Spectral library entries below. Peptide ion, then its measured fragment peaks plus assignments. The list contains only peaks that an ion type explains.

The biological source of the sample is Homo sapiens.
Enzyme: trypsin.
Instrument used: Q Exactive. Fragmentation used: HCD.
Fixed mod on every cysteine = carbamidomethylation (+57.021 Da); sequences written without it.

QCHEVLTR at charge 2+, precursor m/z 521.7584
110.0715/533 [immonium H]
158.0921/181 [y1-NH3]
175.1188/604 [y1]
258.1586/130 [y2-H2O]
271.0854/189 [b2-H2O]
276.1669/165 [y2]
375.1714/116 [b6-H2O++]
377.7132/572 [y6++]
389.2506/259 [y3]
409.1281/195 [b3-NH3]
457.7254/121 [y7++]
488.3186/455 [y4]
512.7499/999 [parent-H2O++]
538.1696/248 [b4-NH3]
617.3605/649 [y5]
637.2343/121 [b5-NH3]
754.4187/837 [y6]
Posterior probability: 99%

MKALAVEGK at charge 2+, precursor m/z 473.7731
104.0530/123 [immonium M]
129.1021/999 [y1-H2O]
130.0861/57 [y1-NH3]
147.1126/86 [y1]
171.1126/29 [int AV]
185.1283/41 [int AL]
204.1341/188 [y2]
256.1652/96 [int ALA]
260.1425/78 [b2]
315.1659/100 [y3-H2O]
331.1792/67 [b3]
333.1763/130 [y3]
355.2335/44 [int ALAV]
399.7397/33 [y8-NH3++]
408.2527/85 [y8++]
432.2445/89 [y4]
503.2810/134 [y5]
616.3651/152 [y6]
687.4017/575 [y7]
815.4965/108 [y8]
Posterior probability: 99%

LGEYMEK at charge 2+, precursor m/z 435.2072
102.0551/101 [immonium E]
104.0531/79 [immonium M]
129.1021/694 [y1-H2O]
130.0861/258 [y1-NH3]
136.0755/521 [immonium Y]
143.1176/134 [a2]
147.1125/346 [y1]
171.1126/189 [b2]
258.1447/247 [y2-H2O]
261.0898/95 [int ME]
276.1548/206 [y2]
350.1341/276 [int GEY]
407.1946/235 [y3]
424.1525/68 [int EYM]
570.2585/310 [y4]
699.2993/151 [y5]
756.3213/999 [y6]
Posterior probability: 99%

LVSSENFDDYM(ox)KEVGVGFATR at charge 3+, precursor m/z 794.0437
102.0552/51 [immonium E]
120.0808/114 [immonium F]
136.0755/105 [immonium Y]
175.1188/101 [y1]
185.1647/999 [a2]
201.1232/162 [int EV-CO]
213.1596/340 [b2]
229.1180/53 [int EV]
300.1914/49 [b3]
347.2033/53 [y3]
551.2930/285 [y5]
650.3620/72 [y6]
707.3821/546 [y7]
760.3565/54 [b7-NH3]
802.3733/57 [y14++]
806.4501/249 [y8]
875.9068/67 [y15++]
900.9294/73 [y16-CH4SO++]
932.9279/92 [y16++]
935.4935/240 [y9]
997.4518/54 [y17++]
1008.9661/54 [y18-CH4SO++]
1009.4617/81 [y18-CH4SO++ iso1]
1040.9653/87 [y18++]
1043.9750/61 [b19-H2O++]
1052.4825/363 [y19-CH4SO++]
1063.5872/155 [y10]
1075.9718/74 [y19-NH3++]
1084.4813/392 [y19++]
1146.6221/90 [y11-CH4SO]
1210.6265/62 [y11]
1309.6935/47 [y12-CH4SO]
1373.6884/47 [y12]
Posterior probability: 99%